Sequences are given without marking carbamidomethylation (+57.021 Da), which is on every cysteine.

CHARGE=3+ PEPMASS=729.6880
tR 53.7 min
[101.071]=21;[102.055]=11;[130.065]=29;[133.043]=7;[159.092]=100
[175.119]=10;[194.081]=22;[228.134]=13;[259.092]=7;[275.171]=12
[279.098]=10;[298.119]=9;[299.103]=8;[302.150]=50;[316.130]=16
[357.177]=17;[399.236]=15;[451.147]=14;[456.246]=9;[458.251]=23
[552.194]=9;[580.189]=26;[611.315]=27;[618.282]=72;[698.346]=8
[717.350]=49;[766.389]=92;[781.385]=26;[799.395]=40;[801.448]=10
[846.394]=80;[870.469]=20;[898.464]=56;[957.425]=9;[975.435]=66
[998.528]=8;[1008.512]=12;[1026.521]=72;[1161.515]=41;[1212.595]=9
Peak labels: {"imm(Q)": 101.07, "a1": 102.06, "imm(C(cam))": 133.04, "imm(W)": 159.09, "internal-VQ": 228.13, "internal-EE": 259.09, "internal-WE-H2O": 298.12, "y2": 302.15, "internal-WE": 316.13, "b3": 399.24, "y3": 458.25, "b5": 611.32, "y4": 618.28, "b6": 698.35, "y5": 717.35, "b7-H2O": 781.39, "b7": 799.40, "y6": 846.39, "a8": 870.47, "b8": 898.46, "y7-H2O": 957.43, "y7": 975.44, "a9": 998.53, "b9-H2O": 1008.51, "b9": 1026.52, "y8": 1161.52, "b10": 1212.60}
Potential peptides:
1. EIRPN[+0.9840]STVQWEEVCRPW, 99%
Calculated mass: 2186.0215 Da
Precursor mass error: +9.4 ppm
Intensity explained: 76%
Observed mass: 2186.042 Da
Order not shown by the fragments: E1-R3, P4-N5, P16-W17

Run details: Origin (species): Homo sapiens. Experimental condition: clinical group: histologically normal; time: adult; material: platelets; extract: basic reversed-phase peptide fractionation; method: basic reversed-phase fractionation, LTQ Orbitrap Velos; fraction: 06. The data were collected using HCD fragmentation.